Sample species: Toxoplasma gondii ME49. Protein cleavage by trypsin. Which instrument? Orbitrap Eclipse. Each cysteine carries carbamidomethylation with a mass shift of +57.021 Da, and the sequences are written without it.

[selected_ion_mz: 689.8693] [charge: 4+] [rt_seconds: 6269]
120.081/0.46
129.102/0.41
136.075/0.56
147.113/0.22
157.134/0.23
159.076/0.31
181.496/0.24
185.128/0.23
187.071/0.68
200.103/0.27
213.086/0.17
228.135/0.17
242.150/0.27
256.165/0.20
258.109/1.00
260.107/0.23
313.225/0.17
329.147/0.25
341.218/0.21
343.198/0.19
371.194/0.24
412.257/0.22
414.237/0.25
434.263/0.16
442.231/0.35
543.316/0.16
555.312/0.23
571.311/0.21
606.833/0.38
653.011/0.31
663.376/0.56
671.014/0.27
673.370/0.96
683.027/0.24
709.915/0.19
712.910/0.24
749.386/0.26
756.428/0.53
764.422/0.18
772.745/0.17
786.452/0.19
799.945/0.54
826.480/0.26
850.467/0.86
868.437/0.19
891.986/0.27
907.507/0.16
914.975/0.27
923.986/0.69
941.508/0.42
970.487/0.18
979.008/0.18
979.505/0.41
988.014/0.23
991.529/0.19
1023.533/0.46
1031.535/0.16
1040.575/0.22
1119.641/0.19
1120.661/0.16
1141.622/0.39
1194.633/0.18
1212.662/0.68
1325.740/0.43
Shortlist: {"GEAIALGVAQM(ox)TSSVIATVDHGVVSTVK": "99%"}
Calculated monoisotopic mass: 2755.4426 Da
Matched intensity: 68%
Backbone bonds with an ion: 20 of 27
Observed mass: 2755.448 Da
Order not shown by the fragments: G1-E2, G7-V8, H21-V24, S25-V27
Assigned peaks: 147.11 = y1, 434.26 = y4, 826.48 = y8, 941.51 = y9, 1040.58 = y10, 1141.62 = y11, 571.31 = y11++, 1212.66 = y12, 606.83 = y12++, 1325.74 = y13, 663.38 = y13++, 712.91 = y14++, 756.43 = y15++, 799.95 = y16++, 850.47 = y17++, 923.99 = y18++, 988.01 = y19++, 1023.53 = y20++, 187.07 = b2, 258.11 = b3, 371.19 = b4, 442.23 = b5, 555.31 = b6, 129.10 = y1-H2O, 891.99 = y18-CH4SO++, 914.98 = y18-H2O++, 979.01 = y19-H2O++, 979.51 = y19-NH3++, 991.53 = y20-CH4SO++, 159.08 = a2, 343.20 = a4, 414.24 = a5, 157.13 = int(AI-CO), 185.13 = int(AI), 200.10 = int(AQ), 228.14 = int(GVA), 242.15 = int(ALG), 256.17 = int(AIA), 341.22 = int(ALGV)